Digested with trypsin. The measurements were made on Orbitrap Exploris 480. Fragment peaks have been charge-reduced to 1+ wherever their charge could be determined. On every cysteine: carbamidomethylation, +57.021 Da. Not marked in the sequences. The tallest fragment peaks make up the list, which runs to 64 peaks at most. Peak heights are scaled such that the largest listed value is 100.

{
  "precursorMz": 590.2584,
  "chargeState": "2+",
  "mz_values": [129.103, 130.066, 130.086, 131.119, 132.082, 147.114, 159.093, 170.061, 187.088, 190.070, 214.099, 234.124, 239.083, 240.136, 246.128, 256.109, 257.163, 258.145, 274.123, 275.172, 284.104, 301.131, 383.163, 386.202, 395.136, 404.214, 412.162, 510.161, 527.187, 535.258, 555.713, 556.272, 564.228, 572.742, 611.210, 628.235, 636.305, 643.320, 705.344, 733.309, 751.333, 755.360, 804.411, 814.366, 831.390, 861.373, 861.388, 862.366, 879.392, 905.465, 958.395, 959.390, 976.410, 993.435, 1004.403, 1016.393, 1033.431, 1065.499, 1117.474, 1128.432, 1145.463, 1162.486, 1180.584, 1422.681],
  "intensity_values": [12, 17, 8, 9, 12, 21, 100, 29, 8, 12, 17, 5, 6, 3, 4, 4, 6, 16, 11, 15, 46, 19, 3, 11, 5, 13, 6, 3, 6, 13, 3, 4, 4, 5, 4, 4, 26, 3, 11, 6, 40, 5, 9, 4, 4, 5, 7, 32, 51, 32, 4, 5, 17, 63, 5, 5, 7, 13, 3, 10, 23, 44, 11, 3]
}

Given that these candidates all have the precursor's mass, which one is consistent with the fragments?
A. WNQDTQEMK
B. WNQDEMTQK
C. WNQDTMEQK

Answer: C

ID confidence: near certain
Fragment annotation:
  147.114 y1
  275.172 y2
  404.214 y3
  535.258 y4
  636.305 y5
  751.333 y6
  879.392 y7
  993.435 y8
  301.131 b2
  129.103 y1-H2O
  130.086 y1-NH3
  257.163 y2-H2O
  258.145 y2-NH3
  386.202 y3-H2O
  861.373 y7-H2O
  862.366 y7-NH3
  976.410 y8-NH3
  284.104 b2-NH3
  412.162 b3-NH3
  527.187 b4-NH3
  628.235 b5-NH3
  159.093 imm W